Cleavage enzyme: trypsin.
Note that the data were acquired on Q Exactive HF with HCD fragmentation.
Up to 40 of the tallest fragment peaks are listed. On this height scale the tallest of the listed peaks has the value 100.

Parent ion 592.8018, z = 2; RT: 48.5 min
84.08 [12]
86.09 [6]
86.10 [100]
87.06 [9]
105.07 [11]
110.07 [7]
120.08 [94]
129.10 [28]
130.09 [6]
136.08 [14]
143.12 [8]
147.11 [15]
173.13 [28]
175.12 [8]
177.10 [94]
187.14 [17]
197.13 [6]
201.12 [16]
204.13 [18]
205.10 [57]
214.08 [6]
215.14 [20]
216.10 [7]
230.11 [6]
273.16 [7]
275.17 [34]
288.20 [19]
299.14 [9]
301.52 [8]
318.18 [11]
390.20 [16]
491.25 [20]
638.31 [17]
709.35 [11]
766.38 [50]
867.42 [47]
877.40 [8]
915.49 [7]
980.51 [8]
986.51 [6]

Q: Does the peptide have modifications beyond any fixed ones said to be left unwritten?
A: None to report.

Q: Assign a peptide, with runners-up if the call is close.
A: GFLTGAFTDAGK
Confidence: very high
Alternatives: nothing close

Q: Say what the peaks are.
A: [(86.10, "imm L/I"), (120.08, "imm F"), (177.10, "a2"), (205.10, "b2"), (766.38, "y8"), (867.42, "y9"), (275.17, "y3"), (129.10, "y1-H2O"), (215.14, "internal-LT"), (491.25, "y5"), (204.13, "y2"), (187.14, "internal-LT-CO"), (390.20, "y4"), (147.11, "y1"), (84.08, "imm K-NH3"), (709.35, "y7"), (318.18, "b3"), (980.51, "y10"), (230.11, "internal-TGA"), (197.13, "internal-LT-H2O"), (130.09, "y1-NH3")]

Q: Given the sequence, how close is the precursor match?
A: +1.4 ppm, based on a calculated m/z of 592.8009.